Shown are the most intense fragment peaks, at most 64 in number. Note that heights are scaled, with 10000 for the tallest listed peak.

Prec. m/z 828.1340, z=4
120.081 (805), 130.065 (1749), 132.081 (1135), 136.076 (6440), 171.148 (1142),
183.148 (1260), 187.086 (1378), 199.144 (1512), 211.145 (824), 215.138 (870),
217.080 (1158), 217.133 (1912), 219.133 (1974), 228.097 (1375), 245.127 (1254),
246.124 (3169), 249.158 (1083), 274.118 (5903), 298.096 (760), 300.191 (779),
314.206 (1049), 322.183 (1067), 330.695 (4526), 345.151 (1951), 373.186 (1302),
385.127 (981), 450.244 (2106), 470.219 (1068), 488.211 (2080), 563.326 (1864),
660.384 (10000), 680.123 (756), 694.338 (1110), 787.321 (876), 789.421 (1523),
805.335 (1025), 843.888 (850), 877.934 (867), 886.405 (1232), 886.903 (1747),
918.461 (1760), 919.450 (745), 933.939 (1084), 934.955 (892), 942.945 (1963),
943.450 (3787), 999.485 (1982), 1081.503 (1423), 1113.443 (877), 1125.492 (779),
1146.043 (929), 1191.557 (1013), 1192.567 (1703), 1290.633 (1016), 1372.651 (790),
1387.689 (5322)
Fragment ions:
  322.183 y2+
  450.244 y3+
  563.326 y4+
  660.384 y5+
  330.695 y5++
  789.421 y6+
  918.461 y7+
  1191.557 y10+
  1290.633 y11+
  1387.689 y12+
  694.338 y12++
  886.405 y15++
  942.945 y16++
  999.485 y17++
  274.118 b2+
  345.151 b3+
  933.939 y16-H2O++
  246.124 a2+
  183.148 int. PL-CO
  211.145 int. PL
  217.080 int. DT
  217.133 int. PF-CO
  245.127 int. PF
  298.096 int. C[Carbamidomethyl]H
  314.206 int. IIS
  373.186 int. PFQ
  385.127 int. SC[Carbamidomethyl]H
  470.219 int. PVGTD
  488.211 int. PFQD
  120.081 imm. F
  136.076 imm. Y
  886.903 y15++ M+1
  943.450 y16++ M+1
Interpretation: SWAPFQDTSEYIISC[Carbamidomethyl]HPVGTDEEPLQFR
Confidence: 99%
Formula: C148H213N37O48S
Calculated mass: 3308.5084 Da
Bond coverage: 14 of 27
Species: Homo sapiens
Termini: one end was not made by the enzyme
Order taken from the database: S1-W2, P4-Y11, S14-H16, G19-D21, F27-R28

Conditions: The sample comes from Homo sapiens. Recorded for this sample: material: L-PRF conditioned medium; extract: conditioned medium, 3 kDa ultrafiltration. enzyme=trypsin. Which instrument and fragmentation? LTQ Orbitrap Elite and HCD.